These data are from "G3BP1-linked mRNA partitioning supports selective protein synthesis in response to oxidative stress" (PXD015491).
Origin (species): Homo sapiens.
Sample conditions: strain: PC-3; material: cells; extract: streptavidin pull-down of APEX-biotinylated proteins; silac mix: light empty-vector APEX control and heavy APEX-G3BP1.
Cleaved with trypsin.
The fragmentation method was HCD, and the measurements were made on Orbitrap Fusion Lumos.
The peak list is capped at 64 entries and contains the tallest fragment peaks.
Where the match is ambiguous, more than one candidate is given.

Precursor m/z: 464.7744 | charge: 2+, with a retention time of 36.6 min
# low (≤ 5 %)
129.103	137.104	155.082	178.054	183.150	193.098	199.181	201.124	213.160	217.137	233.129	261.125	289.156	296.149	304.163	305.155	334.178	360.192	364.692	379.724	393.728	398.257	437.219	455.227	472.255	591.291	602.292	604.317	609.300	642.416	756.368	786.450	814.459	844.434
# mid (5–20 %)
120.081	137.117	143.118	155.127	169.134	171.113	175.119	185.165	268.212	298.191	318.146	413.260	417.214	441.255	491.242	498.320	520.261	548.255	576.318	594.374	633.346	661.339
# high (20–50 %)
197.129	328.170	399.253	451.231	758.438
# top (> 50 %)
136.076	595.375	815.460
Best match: IGYPVMIK[Label:13C(6)15N(2)], probability 99%
Modifications: a heavy SILAC label on K8; Calculated mass: 927.5343 Da; Precursor mass error: -0.1 ppm; Explained intensity: 74%; Backbone bonds with an ion: 7 of 7; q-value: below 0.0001; Measured neutral mass: 927.534 Da; Order not shown by the fragments: none
Labelled peaks:
m/z 136.076: immonium Y
m/z 137.117: y1-H2O+
m/z 143.118: a2+
m/z 155.127: y1+
m/z 169.134: int(PV-CO)
m/z 171.113: b2+
m/z 197.129: int(PV)
m/z 233.129: int(YP-CO)
m/z 261.125: int(YP)
m/z 268.212: y2+
m/z 298.191: y5++
m/z 318.146: int(GYP)
m/z 328.170: int(PVM)
m/z 334.178: b3+
m/z 360.192: int(YPV)
m/z 379.724: y6++
m/z 399.253: y3+
m/z 417.214: int(GYPV)
m/z 441.255: int(PVMI)
m/z 498.320: y4+
m/z 595.375: y5+
m/z 633.346: a6+
m/z 661.339: b6+
m/z 758.438: y6+
m/z 815.460: y7+